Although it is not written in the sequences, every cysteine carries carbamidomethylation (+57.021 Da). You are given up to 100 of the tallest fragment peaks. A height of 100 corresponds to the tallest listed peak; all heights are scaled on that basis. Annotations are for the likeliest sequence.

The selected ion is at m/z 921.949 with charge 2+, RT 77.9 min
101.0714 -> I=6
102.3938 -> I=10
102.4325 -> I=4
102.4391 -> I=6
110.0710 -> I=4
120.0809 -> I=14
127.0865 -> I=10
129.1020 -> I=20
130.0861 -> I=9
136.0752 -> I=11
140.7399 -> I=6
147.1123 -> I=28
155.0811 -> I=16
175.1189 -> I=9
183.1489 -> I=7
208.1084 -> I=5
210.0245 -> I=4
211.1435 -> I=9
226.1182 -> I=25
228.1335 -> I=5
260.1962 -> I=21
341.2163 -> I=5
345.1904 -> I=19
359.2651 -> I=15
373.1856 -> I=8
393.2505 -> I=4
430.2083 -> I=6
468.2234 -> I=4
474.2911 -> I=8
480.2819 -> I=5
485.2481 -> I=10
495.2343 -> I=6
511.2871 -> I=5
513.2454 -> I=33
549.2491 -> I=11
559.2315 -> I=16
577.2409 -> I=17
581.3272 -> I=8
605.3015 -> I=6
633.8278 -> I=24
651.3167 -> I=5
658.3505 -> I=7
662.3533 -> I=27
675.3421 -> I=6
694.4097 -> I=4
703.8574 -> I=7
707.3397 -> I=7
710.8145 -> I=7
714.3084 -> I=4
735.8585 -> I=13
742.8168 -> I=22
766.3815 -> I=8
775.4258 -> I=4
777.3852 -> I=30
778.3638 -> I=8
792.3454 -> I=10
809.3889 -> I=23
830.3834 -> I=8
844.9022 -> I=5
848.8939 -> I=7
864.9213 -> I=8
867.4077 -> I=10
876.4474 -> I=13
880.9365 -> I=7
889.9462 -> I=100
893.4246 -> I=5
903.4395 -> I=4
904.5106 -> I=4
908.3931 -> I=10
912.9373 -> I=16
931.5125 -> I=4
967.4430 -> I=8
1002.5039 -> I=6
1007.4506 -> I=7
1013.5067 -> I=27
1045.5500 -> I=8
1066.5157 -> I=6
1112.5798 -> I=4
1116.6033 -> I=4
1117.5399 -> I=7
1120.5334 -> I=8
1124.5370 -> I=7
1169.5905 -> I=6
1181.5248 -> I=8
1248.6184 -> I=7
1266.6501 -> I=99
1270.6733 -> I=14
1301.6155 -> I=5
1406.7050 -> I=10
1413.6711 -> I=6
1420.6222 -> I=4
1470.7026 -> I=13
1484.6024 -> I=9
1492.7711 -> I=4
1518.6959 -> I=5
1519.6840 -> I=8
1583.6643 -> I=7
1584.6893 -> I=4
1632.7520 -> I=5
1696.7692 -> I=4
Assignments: y1+ 147.1123; y2+ 260.1962; y3+ 359.2651; y4+ 474.2911; y6+ 662.3533; y7+ 777.3852; y8+ 876.4474; y9+ 1013.5067; y10+ 1112.5798; y11+ 1169.5905; y12+ 1266.6501; y12++ 633.8278; y13+ 1413.6711; y13++ 707.3397; y14+ 1470.7026; y14++ 735.8585; y15++ 809.3889; y16++ 844.9022; y17++ 893.4246; b2+ 155.0811; b3+ 226.1182; b4+ 373.1856; b5+ 430.2083; b6+ 577.2409; b9+ 830.3834; b10+ 967.4430; b11+ 1066.5157; b12+ 1181.5248; b15++ 742.8168; b16++ 792.3454; b17+ 1696.7692; b17++ 848.8939; y1-H2O+ 129.1020; y1-NH3+ 130.0861; y13-CH4SO++ 675.3421; y14-CH4SO+ 1406.7050; y14-CH4SO++ 703.8574; b3-H2O+ 208.1084; b6-CH4SO+ 513.2454; b6-H2O+ 559.2315; b9-CH4SO+ 766.3815; b10-CH4SO+ 903.4395; b12-CH4SO+ 1117.5399; b15-CH4SO+ 1420.6222; a2+ 127.0865; a4+ 345.1904; a6+ 549.2491; precursor-CH4SO++ 889.9462; precursor-H2O++ 912.9373; internal PGVHVD 605.3015; immonium H 110.0710; immonium F 120.0809
Proposed peptide: GPAFGM(+15.99)PGVHVDGMDVLK
ID confidence: 0.99
Elemental formula: C81H127N21O24S2
Theoretical neutral mass: 1841.8804 Da
Intensity explained: 73%
Backbone bonds with an ion: 16 of 17
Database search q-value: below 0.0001
Species: Marchantia polymorpha
Precursor neutral mass: 1841.883 Da
Stretches of unproven order: G13-M14

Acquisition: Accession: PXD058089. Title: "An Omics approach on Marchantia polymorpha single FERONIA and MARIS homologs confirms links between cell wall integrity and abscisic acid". The material is from Marchantia polymorpha. Recorded for this sample: run type: fraction series; material: thallus with rhizoids; pooled conditions: Tak-1, Tak-2, Mpfer-1, Mpmri-1; extract: strong cation exchange fractionation; fraction: SCX fraction 8. The digest was prepared with trypsin. The fragmentation method was HCD, and the measurements were made on Q Exactive Plus.